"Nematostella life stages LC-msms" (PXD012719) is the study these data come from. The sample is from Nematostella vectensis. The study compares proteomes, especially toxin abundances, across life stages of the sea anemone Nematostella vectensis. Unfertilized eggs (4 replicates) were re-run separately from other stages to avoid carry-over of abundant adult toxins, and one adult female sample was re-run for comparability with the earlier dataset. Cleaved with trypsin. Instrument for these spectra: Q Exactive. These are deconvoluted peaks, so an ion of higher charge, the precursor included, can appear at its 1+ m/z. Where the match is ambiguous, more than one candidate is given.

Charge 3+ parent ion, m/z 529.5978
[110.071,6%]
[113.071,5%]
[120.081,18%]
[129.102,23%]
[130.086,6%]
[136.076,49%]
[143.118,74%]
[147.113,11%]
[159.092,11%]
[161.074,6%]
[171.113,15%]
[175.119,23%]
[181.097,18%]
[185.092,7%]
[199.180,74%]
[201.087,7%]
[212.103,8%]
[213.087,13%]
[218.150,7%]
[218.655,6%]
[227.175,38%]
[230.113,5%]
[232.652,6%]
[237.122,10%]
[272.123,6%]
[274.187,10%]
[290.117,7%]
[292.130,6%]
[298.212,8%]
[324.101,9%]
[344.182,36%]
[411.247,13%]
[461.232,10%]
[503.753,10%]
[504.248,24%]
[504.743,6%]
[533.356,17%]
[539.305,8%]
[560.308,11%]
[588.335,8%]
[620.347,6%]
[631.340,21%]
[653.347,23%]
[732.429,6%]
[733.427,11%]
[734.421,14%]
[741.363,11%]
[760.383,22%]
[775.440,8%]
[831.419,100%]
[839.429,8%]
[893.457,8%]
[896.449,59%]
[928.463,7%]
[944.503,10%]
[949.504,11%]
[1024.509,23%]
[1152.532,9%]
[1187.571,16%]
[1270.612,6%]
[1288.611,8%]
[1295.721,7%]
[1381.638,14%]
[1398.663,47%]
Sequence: GIQTYQGWNQHVR, 99%
PTMs: none | Matched intensity: 39% | Bonds covered: 11 of 12 | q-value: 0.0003 | Species: Nematostella vectensis | Observed mass: 1585.772 Da | Order not fixed by the main ion series: G1-I2
Assignments:
immonium H	110.071
immonium Y	136.076
a2	143.118
immonium W	159.092
b2	171.113
y1	175.119
y2	274.187
y3	411.247
y8-NH3 2+	504.248
y4	539.305
y5	653.347
y6	839.429
y7	896.449
y8	1024.509
y9	1187.571
y10-H2O	1270.612
y10	1288.611
y11-H2O	1398.663